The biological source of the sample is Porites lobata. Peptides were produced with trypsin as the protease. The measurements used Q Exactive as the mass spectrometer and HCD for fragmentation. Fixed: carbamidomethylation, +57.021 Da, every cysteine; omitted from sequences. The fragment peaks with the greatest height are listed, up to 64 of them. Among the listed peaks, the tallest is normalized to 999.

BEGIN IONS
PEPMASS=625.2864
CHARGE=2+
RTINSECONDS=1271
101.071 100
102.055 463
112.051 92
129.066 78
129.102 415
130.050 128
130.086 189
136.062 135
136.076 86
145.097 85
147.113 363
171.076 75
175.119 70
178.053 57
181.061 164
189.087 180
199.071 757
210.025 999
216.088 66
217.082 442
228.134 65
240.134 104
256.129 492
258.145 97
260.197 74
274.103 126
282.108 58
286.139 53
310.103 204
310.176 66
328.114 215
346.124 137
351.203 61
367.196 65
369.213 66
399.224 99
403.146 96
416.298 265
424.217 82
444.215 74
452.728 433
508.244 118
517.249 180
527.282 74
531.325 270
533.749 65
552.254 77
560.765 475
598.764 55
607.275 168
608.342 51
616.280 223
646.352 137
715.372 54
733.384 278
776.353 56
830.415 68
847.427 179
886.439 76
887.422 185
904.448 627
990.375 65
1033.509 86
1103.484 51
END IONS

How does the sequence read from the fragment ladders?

Neutral mass 1248.558 Da (precursor m/z 625.2864, 2+).

Reading from the C-terminal end, the y series starts at water plus a proton (19.018):
y1 147.113: +128.095 = K
y2 260.197: +113.084 = L/I
y3 416.298: +156.101 = R
y4 531.325: +115.027 = D
y5 646.352: +115.027 = D
y6 733.384: +87.032 = S
y7 847.427: +114.043 = N
y8 904.448: +57.021 = G
The whole peptide (MH+) lies 345.12 above the last y ion, matching a gap, not read here

The b series goes from the N-terminus, and its starting value is a proton (1.007):
b1 130.050: +129.043 = maybe E
b2 217.082: +87.032 = S
b3 346.124: +129.042 = E
b4 403.146: +57.022 = G
b 990.375: +587.229 = a gap, not read here
The whole peptide (MH+ - H2O) lies 241.18 above the last b ion, matching a gap, perhaps K + L/I

So far the sequence reads [gap 129.043]SEGNSDDRLK, with masses in place of the unread parts. Read L as L or I.

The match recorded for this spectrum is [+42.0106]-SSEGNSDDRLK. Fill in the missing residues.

129.043 = [+42.0106]-S (calculated 129.043)
The peptide's calculated mass is 1248.558 Da.

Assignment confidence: confident
Matched peaks: 102.055 is a1; 129.102 is y1-H2O; 130.050 is b1; 130.086 is y1-NH3; 147.113 is y1; 189.087 is a2; 199.071 is b2-H2O; 217.082 is b2; 260.197 is y2; 274.103 is internal SEG; 328.114 is b3-H2O; 346.124 is b3; 367.196 is y6^2; 403.146 is b4; 416.298 is y3; 424.217 is y7^2; 444.215 is y8-NH3^2; 452.728 is y8^2; 508.244 is y9-H2O^2; 517.249 is y9^2; 531.325 is y4; 552.254 is y10-NH3^2; 560.765 is y10^2; 616.280 is precursor-H2O^2; 646.352 is y5; 715.372 is y6-H2O; 733.384 is y6; 847.427 is y7; 886.439 is y8-H2O; 887.422 is y8-NH3; 904.448 is y8; 990.375 is b9